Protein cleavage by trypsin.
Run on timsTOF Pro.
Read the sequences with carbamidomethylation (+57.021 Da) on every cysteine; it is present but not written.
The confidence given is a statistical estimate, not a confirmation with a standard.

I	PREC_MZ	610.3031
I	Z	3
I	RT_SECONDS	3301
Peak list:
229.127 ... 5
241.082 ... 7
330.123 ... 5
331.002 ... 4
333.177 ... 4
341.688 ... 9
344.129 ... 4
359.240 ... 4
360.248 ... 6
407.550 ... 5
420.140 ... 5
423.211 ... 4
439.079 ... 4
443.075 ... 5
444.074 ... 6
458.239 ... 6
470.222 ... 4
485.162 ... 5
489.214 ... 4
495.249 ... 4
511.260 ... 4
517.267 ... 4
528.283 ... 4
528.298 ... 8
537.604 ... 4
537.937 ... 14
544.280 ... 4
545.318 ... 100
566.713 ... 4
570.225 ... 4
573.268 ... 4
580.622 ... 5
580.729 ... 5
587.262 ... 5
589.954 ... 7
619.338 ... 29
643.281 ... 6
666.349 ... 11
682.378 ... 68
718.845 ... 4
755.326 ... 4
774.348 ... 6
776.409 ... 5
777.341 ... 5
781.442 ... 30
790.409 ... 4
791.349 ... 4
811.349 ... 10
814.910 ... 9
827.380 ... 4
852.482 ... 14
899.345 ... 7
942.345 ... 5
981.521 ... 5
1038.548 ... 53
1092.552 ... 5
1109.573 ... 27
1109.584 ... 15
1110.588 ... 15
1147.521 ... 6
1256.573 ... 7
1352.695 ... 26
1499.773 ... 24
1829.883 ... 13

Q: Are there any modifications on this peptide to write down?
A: The answer is no.

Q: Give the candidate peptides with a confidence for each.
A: AEEFDKAGEAVHWLAR
Match confidence: 99%

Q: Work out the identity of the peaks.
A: 359.240 y3; 545.318 y4; 682.378 y5; 341.688 y5^2+; 781.442 y6; 852.482 y7; 981.521 y8; 1038.548 y9; 1109.584 y10; 619.338 y11^2+; 1352.695 y12; 1499.773 y13; 814.910 y14^2+; 330.123 b3; 791.349 b7; 489.214 b9^2+; 1147.521 b11; 229.127 y2-NH3; 528.298 y4-NH3; 333.177 y5-NH3^2+; 511.260 y9-NH3^2+; 1092.552 y10-NH3; 423.211 internal VHW; 1110.588 y10 iso1

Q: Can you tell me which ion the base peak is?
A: The ion observed at m/z 545.318 is y4. It represents the last 4 residues (WLAR), charge 1+.